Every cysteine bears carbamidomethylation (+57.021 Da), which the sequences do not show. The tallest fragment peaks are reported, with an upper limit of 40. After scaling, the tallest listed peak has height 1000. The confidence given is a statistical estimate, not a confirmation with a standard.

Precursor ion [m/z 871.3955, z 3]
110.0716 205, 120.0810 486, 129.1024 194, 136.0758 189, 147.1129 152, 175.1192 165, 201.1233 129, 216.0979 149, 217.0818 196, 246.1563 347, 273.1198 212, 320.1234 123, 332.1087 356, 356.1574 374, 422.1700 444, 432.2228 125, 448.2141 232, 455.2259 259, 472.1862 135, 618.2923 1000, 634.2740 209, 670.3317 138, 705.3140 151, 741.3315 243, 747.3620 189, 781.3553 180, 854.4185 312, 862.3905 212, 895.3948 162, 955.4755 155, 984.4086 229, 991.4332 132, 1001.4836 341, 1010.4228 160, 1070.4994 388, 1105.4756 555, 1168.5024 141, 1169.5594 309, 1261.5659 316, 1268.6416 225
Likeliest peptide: SPHQQYIFVNTESADNYPVCDK (confidence 90%)
Monoisotopic mass: 2611.1649 Da
Intensity explained: 43%
Bond coverage: 10 of 21
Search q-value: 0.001
Observed mass: 2611.165 Da
Order not shown by the fragments: S1-Y6, V9-E12, S13-A14, P18-V19, C20-D21
Ions assigned:
110.0716 205 <immonium H>, 120.0810 486 <immonium F>, 129.1024 194 <y1-H2O>, 136.0758 189 <immonium Y>, 147.1129 152 <y1>, 175.1192 165 <?>, 201.1233 129 <?>, 216.0979 149 <?>, 217.0818 196 <?>, 246.1563 347 <?>, 273.1198 212 <?>, 320.1234 123 <?>, 332.1087 356 <?>, 356.1574 374 <?>, 422.1700 444 <y3>, 432.2228 125 <?>, 448.2141 232 <?>, 455.2259 259 <?>, 472.1862 135 <int PVCD>, 618.2923 1000 <y5>, 634.2740 209 <?>, 670.3317 138 <?>, 705.3140 151 <?>, 741.3315 243 <b6>, 747.3620 189 <?>, 781.3553 180 <y6>, 854.4185 312 <b7>, 862.3905 212 <?>, 895.3948 162 <y7>, 955.4755 155 <?>, 984.4086 229 <?>, 991.4332 132 <?>, 1001.4836 341 <b8>, 1010.4228 160 <y8>, 1070.4994 388 <?>, 1105.4756 555 <?>, 1168.5024 141 <y10>, 1169.5594 309 <?>, 1261.5659 316 <?>, 1268.6416 225 <?>

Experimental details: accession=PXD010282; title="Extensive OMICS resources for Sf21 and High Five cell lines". The study's record names Spodoptera frugiperda and Trichoplusia ni. Sample conditions: strain: Sf21; material: cells; extract: tryptic peptides, high pH reversed-phase prefractionated; method: MaxQuant Andromeda peak list, HCD FTMS. Protein digestion was performed with trypsin. Fragment m/z values are singly charged equivalents where a charge could be assigned, and as recorded otherwise.